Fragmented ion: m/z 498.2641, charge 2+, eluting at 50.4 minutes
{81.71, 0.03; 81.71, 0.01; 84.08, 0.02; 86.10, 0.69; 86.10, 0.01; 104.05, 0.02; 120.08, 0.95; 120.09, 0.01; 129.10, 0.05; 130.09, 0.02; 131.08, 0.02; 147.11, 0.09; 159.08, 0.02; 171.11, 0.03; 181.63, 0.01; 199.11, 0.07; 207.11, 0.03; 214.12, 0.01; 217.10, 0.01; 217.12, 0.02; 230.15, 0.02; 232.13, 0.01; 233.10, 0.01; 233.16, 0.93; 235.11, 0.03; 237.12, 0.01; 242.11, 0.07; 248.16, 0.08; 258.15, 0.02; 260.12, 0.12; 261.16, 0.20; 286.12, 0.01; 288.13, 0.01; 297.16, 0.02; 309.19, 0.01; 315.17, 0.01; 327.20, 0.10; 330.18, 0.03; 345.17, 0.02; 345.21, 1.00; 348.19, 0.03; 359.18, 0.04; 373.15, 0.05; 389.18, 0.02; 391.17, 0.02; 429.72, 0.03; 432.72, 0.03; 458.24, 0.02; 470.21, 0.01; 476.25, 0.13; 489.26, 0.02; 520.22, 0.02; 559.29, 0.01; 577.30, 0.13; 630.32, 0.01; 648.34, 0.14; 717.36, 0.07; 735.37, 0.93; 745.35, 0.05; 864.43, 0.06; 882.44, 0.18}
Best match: LFSATMPTK - 99%
Mods: none | Chemical formula: C45H74N10O13S | Monoisotopic mass: 994.5158 Da | Precursor error: -2.1 ppm | Neutral mass: 994.514 Da | Termini: one end was not made by the enzyme | Order not fixed by the main ion series: none
Fragment matches: 84.08 [K-17 immonium], 86.10 [L/I immonium], 104.05 [M immonium], 120.08 [F immonium], 129.10 [y1-18], 130.09 [y1-17], 131.08 [internal SA-28], 147.11 [y1], 159.08 [internal SA], 171.11 [internal PT-28], 199.11 [internal PT], 207.11 [internal FS-28], 217.10 [internal FS-18], 230.15 [y2-18], 233.10 [internal TM], 233.16 [a2], 235.11 [internal FS], 242.11 [internal SAT-18], 248.16 [y2], 260.12 [internal SAT], 261.16 [b2], 327.20 [y3-18], 330.18 [b3-18], 345.21 [y3], 348.19 [b3], 359.18 [y7-18^2+], 391.17 [internal SATM], 432.72 [y8-18^2+], 458.24 [y4-18], 476.25 [y4], 489.26 [precursor-18^2+], 559.29 [y5-18], 577.30 [y5], 630.32 [y6-18], 648.34 [y6], 717.36 [y7-18], 735.37 [y7], 864.43 [y8-18], 882.44 [y8]

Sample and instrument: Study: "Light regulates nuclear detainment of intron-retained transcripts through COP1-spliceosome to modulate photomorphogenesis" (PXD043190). The sample material stems from Arabidopsis thaliana. Experimental condition: genotype: DCS2 overexpression (YFP tag); treatment: immunoprecipitation bait DCS2 (YFP tag). Proteins were proteolysed with trypsin. Data were collected with HCD fragmentation on Orbitrap Fusion.